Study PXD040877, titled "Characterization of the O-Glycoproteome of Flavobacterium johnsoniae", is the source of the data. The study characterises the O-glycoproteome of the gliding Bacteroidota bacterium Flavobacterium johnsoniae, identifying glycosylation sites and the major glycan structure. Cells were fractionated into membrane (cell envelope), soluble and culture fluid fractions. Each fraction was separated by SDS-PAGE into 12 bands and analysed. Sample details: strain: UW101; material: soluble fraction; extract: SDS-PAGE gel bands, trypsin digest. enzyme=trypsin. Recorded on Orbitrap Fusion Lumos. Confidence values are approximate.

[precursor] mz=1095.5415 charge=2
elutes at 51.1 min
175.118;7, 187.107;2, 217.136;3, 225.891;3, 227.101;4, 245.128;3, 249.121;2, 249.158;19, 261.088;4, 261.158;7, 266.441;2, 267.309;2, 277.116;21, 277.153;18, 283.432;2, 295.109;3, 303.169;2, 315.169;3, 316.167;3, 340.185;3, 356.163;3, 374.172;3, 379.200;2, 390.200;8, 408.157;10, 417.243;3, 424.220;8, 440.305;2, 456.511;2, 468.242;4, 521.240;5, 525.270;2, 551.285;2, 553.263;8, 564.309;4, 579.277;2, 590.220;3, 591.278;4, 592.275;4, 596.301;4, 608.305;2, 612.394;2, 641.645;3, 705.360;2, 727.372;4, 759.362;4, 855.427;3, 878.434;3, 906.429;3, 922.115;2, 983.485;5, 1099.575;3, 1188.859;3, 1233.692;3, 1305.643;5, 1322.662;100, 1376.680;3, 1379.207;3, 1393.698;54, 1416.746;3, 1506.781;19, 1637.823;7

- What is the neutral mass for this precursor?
  Mass (neutral) 2189.068 Da, computed as (m/z − 1.00728) × 2.

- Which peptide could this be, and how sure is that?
  YLFEMIAPEIQQYFIER [firm, 99%]

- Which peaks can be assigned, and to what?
  175.118	y(1)
417.243	y(3)
564.309	y(4)
727.372	y(5)
855.427	y(6)
983.485	y(7)
1322.662	y(10)
1393.698	y(11)
1506.781	y(12)
1637.823	y(13)
277.153	b(2)
424.220	b(3)
553.263	b(4)
1305.643	y(10)-NH3
1376.680	y(11)-NH3
249.158	a(2)
525.270	a(4)
217.136	int. MI-CO
227.101	int. PE
245.128	int. MI
249.121	int. FE-CO
261.088	int. EM
261.158	int. LF
277.116	int. FE
316.167	int. MIA
340.185	int. PEI
356.163	int. EMI-H2O
374.172	int. EMI
390.200	int. LFE
408.157	int. FEM
468.242	int. PEIQ
521.240	int. LFEM
596.301	int. PEIQQ
759.362	int. PEIQQY